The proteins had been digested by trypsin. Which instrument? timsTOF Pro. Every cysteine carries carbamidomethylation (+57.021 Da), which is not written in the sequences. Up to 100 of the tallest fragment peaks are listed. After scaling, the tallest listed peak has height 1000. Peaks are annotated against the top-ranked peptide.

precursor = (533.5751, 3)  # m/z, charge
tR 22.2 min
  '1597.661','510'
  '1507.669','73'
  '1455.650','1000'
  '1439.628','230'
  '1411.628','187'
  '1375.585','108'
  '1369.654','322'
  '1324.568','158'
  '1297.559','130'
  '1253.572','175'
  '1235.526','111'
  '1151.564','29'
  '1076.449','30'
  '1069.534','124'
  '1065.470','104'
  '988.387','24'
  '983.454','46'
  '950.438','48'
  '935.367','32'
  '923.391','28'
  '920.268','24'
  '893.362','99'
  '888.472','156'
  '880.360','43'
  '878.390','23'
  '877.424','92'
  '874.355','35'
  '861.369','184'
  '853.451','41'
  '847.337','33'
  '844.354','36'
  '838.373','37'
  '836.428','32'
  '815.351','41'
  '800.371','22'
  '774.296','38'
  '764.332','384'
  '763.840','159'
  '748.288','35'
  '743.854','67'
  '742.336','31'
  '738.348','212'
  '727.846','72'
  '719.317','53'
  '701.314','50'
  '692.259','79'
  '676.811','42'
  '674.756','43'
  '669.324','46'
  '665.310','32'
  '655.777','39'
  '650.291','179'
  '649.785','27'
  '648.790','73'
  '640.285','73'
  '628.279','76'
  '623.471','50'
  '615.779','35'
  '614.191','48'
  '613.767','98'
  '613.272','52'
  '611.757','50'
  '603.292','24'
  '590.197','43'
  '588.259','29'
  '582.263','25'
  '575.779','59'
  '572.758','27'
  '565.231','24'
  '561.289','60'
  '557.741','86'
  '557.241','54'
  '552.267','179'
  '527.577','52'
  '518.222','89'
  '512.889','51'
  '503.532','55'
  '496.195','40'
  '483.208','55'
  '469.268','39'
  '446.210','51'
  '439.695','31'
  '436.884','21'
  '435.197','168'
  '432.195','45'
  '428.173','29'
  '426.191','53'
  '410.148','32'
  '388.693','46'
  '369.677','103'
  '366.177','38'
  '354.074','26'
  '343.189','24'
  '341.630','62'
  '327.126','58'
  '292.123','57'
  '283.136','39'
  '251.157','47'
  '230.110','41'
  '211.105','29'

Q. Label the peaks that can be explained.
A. y6 (764.332); b6 (738.348); y7 (861.369); b5 (552.267); y3 (435.197); b11 (1324.568); b9 (1065.470); b6++ (369.677); precursor-H2O+++ (527.577); b8 (950.438); y7-NH3 (844.354)

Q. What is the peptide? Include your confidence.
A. SVLHDWPDDVCQK (prob. 0.98)